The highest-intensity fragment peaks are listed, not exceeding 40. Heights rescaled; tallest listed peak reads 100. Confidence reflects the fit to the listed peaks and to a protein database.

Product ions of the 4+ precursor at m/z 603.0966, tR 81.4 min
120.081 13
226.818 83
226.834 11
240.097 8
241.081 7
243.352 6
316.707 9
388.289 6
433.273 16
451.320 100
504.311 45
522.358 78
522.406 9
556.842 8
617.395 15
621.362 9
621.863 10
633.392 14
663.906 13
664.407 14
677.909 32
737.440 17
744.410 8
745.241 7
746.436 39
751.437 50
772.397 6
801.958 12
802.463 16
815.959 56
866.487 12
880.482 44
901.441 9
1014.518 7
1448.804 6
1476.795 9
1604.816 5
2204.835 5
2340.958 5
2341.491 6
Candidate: (tmtpro)-QALELPRELFEEQAK(tmtpro) 0.99
Calculated mass: 2408.3561 Da
Intensity explained: 65%
Observed mass: 2408.357 Da
Order not shown by the fragments: L5-R7
Interpreted peaks:
120.08	immonium F
433.27	b1
451.32	y1
504.31	b2
522.36	y2
556.84	b7++
617.40	b3
621.36	b8++
621.86	b8++ isotope
633.39	y3-NH3
677.91	b9++
746.44	b4
751.44	b10++
772.40	int PRELFE
815.96	b11++
880.48	b12++

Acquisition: Protein digestion was performed with trypsin. Source instrument: Orbitrap Fusion Lumos.